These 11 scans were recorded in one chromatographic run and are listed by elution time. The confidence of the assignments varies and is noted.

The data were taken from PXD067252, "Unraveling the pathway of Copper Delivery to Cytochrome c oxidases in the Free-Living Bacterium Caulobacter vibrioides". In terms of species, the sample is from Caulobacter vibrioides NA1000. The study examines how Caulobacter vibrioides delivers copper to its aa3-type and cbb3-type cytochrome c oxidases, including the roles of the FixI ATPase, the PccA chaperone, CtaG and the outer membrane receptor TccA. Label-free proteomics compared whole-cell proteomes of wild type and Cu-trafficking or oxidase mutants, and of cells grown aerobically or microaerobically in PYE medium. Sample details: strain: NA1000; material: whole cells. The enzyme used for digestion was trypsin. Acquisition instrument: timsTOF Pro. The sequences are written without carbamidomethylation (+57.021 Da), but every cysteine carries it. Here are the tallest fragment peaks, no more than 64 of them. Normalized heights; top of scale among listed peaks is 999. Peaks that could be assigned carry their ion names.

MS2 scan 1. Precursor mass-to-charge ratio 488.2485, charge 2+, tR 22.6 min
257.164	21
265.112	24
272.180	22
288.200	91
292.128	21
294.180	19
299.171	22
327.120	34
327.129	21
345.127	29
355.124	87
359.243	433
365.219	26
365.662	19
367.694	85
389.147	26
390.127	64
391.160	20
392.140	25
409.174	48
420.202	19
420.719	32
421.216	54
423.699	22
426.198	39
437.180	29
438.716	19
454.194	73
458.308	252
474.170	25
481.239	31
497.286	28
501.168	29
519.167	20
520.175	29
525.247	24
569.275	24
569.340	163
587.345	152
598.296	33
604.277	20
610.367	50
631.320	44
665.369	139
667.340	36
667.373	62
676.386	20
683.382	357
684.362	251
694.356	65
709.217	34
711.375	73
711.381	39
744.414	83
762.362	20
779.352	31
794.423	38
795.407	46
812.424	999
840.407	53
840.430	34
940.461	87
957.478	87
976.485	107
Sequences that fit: no reliable match
Precursor neutral mass: 974.482 Da

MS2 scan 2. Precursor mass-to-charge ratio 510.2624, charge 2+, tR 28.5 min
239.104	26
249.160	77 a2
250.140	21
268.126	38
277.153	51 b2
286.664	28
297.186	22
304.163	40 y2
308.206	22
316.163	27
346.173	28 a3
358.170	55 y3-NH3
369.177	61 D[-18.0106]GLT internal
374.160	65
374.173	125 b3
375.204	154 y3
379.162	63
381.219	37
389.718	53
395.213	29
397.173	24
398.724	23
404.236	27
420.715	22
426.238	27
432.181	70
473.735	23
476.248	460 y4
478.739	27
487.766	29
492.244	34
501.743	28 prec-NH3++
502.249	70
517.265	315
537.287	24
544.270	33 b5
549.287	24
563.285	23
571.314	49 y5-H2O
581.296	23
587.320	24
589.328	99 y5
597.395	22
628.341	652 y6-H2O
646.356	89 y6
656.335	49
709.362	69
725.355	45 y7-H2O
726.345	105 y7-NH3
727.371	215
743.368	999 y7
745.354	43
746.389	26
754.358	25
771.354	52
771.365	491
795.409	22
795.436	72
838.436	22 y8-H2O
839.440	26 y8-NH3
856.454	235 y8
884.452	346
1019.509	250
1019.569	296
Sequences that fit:
1. YLD[-18.0106]GLTAER, 85%
Theoretical neutral mass: 1018.5084 Da | Precursor neutral mass: 1018.510 Da

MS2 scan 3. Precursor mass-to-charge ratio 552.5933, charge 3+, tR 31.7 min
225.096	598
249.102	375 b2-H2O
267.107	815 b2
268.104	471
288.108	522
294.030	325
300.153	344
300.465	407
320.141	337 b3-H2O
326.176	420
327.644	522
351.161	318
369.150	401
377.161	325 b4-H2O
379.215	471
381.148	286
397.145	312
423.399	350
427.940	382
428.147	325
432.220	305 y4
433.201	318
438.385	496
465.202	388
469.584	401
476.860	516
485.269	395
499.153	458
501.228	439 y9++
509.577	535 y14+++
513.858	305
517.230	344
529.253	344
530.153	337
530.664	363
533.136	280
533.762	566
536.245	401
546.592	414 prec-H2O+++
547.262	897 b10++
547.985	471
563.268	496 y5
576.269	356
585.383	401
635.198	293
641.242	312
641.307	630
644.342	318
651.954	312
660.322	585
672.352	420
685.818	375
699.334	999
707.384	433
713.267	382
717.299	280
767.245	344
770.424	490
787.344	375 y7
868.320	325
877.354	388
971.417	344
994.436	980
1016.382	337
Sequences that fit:
1. EHAGLFDVSHMGQ[+0.9840]AR, 40%
Precursor neutral mass: 1654.758 Da

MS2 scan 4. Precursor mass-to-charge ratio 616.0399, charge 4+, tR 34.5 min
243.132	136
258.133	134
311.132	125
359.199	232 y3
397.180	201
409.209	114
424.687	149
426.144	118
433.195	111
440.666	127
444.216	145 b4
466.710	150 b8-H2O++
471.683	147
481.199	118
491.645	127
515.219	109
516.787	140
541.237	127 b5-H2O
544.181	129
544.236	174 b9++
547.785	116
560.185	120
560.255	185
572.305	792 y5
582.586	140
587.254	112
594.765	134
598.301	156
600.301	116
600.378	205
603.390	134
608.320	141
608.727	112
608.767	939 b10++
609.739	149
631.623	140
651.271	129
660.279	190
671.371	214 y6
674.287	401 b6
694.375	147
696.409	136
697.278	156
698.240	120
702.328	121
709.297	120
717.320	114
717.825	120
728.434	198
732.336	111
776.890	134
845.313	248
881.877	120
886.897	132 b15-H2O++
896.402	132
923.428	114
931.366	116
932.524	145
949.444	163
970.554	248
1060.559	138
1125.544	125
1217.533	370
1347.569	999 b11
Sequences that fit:
1. TREGN[+0.9840]DLYHEMIESNVNVDPK, 55%
Precursor neutral mass: 2460.130 Da

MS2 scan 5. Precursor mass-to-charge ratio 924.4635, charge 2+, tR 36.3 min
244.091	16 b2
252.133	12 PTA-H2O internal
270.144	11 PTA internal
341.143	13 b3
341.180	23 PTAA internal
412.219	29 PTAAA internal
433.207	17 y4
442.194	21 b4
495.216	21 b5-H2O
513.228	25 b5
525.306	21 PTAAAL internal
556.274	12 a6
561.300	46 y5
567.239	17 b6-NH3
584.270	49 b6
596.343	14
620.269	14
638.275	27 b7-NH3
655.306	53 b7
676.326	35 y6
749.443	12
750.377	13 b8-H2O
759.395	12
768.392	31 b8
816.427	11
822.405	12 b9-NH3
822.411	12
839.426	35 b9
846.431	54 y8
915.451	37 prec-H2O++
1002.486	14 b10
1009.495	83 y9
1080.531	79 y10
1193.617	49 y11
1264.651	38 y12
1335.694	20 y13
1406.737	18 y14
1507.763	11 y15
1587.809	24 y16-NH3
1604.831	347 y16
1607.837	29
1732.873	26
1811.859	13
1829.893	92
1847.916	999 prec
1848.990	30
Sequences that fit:
1. NEPTAAALAYGLDKNDGK, 99%
Theoretical neutral mass: 1846.9061 Da | Precursor neutral mass: 1846.912 Da | Peptide ends: one end was not made by the enzyme

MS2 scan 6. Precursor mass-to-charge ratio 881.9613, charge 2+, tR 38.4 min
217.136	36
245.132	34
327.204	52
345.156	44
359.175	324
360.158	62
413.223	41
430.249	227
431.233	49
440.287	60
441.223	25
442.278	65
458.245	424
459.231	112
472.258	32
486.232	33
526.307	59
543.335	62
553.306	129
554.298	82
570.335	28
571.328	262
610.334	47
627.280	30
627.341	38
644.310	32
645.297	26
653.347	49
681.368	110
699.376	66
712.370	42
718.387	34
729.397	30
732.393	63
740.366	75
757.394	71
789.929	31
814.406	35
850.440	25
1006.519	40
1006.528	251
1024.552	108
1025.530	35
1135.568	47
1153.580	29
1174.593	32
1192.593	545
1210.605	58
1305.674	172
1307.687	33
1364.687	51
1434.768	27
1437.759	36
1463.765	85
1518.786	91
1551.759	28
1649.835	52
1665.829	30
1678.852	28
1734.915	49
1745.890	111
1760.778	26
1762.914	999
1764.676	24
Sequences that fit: not identified
Precursor neutral mass: 1761.908 Da

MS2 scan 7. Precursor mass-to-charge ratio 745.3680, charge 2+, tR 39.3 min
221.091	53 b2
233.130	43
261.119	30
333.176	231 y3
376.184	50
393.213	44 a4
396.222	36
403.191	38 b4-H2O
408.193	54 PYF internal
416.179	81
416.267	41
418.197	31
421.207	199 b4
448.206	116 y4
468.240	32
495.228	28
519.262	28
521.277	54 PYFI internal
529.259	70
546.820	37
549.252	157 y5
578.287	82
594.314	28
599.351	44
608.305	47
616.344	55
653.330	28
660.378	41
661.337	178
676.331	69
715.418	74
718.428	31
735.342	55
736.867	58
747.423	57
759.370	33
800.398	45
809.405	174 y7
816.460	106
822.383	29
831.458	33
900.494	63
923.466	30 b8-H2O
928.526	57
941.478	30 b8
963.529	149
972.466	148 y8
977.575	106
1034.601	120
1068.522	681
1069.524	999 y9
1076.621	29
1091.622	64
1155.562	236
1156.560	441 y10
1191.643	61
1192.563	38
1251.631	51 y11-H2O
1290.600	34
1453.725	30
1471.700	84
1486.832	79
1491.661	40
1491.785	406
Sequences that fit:
1. GYLSPYFITN[+0.9840]ADK, 99%
Theoretical neutral mass: 1488.7137 Da | Precursor neutral mass: 1488.721 Da

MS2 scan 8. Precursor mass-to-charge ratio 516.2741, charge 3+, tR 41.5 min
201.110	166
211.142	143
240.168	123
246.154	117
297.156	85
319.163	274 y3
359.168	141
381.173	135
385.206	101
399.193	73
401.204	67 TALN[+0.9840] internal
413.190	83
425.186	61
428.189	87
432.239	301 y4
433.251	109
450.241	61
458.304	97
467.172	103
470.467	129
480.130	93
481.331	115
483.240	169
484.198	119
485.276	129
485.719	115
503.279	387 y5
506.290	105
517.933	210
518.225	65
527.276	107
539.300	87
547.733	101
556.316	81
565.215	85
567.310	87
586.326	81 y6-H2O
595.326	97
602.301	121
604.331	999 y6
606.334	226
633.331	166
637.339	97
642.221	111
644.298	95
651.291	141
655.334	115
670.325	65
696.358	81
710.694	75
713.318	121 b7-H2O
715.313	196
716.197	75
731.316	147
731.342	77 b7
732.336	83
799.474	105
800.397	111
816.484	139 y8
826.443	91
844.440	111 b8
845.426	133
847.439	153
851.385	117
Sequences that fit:
1. GVENSLMLVTALN[+0.9840]GK, 75%
Precursor neutral mass: 1545.800 Da

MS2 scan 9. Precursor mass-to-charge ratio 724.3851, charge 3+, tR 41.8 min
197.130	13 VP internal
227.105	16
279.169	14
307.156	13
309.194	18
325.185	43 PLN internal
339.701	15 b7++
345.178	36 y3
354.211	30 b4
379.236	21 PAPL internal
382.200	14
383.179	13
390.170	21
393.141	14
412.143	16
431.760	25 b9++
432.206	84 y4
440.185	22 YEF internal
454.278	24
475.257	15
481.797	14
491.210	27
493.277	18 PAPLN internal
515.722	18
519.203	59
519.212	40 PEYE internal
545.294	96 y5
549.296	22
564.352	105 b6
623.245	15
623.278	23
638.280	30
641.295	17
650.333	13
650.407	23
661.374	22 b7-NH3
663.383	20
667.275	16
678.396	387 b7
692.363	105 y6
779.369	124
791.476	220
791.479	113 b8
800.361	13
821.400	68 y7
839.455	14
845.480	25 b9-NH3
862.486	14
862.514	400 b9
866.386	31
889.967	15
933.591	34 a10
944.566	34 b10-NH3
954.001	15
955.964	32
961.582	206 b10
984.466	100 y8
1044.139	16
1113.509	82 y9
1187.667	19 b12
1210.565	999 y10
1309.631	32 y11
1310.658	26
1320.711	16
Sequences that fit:
1. KGPAPLNLAVPEYEFLSDT[-18.0106]K, 50%
2. KGPAPLNLAVPEYEFLSD[-18.0106]TK, 25%
3. KGPAPLNLAVPEYEFLS[-18.0106]DTK, 10%
Localization is not certain.
Precursor neutral mass: 2170.133 Da

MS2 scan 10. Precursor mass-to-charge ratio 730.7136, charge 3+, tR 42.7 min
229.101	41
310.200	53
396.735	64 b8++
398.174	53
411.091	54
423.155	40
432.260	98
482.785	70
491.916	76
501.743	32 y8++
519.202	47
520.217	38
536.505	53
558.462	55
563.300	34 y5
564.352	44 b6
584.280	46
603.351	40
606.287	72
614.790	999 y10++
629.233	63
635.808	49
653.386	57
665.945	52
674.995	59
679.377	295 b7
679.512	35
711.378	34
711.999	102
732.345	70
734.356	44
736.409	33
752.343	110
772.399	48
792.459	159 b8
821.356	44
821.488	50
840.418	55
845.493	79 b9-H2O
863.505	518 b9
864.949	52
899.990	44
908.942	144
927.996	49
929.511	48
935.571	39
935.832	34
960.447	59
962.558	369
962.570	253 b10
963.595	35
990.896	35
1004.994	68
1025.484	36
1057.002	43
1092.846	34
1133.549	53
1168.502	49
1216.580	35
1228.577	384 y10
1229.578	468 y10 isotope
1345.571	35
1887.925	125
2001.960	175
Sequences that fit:
1. KGPAPLN[+0.9840]LAVPEYEFLSDTK, 90%
Theoretical neutral mass: 2189.1256 Da | Precursor neutral mass: 2189.119 Da

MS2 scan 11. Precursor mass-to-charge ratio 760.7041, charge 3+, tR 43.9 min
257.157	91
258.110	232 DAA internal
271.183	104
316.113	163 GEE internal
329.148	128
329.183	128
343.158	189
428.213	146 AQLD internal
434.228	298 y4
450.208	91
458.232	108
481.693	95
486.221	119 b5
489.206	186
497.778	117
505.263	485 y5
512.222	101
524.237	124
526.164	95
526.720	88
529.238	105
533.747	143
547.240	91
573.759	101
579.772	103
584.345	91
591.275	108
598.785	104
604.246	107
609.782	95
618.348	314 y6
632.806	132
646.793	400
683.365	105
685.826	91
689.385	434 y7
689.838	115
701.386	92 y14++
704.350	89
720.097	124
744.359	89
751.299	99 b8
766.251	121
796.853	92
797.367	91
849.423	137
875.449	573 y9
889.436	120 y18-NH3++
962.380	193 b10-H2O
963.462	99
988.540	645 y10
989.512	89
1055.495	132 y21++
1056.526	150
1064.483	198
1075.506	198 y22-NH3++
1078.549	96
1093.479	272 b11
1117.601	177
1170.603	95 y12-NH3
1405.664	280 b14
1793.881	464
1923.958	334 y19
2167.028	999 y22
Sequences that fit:
1. LGGEEGGEQTLAQLDAAIAEASK plus a sodium ion in place of a proton (+21.982 Da), site not determined, 90%
Precursor neutral mass: 2279.090 Da